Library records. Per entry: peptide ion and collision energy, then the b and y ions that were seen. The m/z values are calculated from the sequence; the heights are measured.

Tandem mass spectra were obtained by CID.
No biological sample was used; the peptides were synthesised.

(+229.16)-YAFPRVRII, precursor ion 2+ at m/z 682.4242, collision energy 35
245.19 / 1% y2 | 393.23 / 20% b1 | 401.29 / 4% y3 | 432.75 / 6% b5++ | 450.79 / 4% y7++ | 464.27 / 23% b2
482.28 / 4% b6++ | 486.31 / 4% y8++ | 500.36 / 12% y4 | 560.33 / 100% b7++ | 611.34 / 37% b3 | 616.88 / 28% b8++
656.46 / 4% y5 | 708.39 / 1% b4 | 753.51 / 18% y6 | 864.49 / 9% b5 | 900.58 / 12% y7 | 963.56 / 4% b6
971.61 / 16% y8

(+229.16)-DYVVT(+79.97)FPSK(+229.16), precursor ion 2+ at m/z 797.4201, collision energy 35
345.20 / 16% b1 | 376.28 / 8% y1 | 463.31 / 3% y2 | 508.26 / 13% b2 | 543.79 / 1% y7++ | 560.36 / 68% y3
607.33 / 29% b3 | 706.40 / 34% b4 | 707.43 / 100% y4 | 888.44 / 7% y5 | 987.51 / 6% y6 | 1034.48 / 3% b6
1086.58 / 2% y7 | 1249.64 / 7% y8

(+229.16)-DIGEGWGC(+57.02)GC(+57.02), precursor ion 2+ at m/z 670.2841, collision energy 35
236.07 / 22% y2 | 345.20 / 15% b1 | 396.10 / 16% y3 | 453.12 / 75% y4 | 458.28 / 15% b2 | 515.30 / 8% b3
639.20 / 40% y5 | 644.35 / 39% b4 | 696.22 / 34% y6 | 701.37 / 16% b5 | 825.27 / 5% y7 | 882.29 / 17% y8
887.45 / 100% b6 | 944.47 / 21% b7 | 995.37 / 3% y9 | 1104.50 / 43% b8 | 1161.52 / 14% b9

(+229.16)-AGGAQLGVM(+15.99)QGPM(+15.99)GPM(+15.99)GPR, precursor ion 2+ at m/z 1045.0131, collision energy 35
614.35 / 50% b5 | 727.43 / 100% b6 | 883.52 / 50% b8 | 1362.60 / 50% y13

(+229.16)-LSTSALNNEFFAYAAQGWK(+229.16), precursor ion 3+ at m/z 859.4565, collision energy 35
343.25 / 3% b1 | 376.28 / 17% y1 | 526.79 / 1% y7++ | 531.33 / 1% b3 | 562.36 / 16% y2 | 618.37 / 4% b4
619.38 / 25% y3 | 635.84 / 1% y9++ | 689.40 / 2% b5 | 709.38 / 1% y10++ | 747.44 / 28% y4 | 773.90 / 3% y11++
802.49 / 8% b6 | 818.47 / 13% y5 | 830.92 / 100% y12++ | 887.94 / 3% y13++ | 889.51 / 8% y6 | 916.53 / 6% b7
944.48 / 1% y14++ | 1030.57 / 3% b8 | 1052.57 / 5% y7 | 1117.56 / 2% y18++ | 1123.61 / 2% y8 | 1159.62 / 4% b9
1270.68 / 1% y9 | 1306.68 / 3% b10 | 1453.75 / 2% b11 | 1524.79 / 3% b12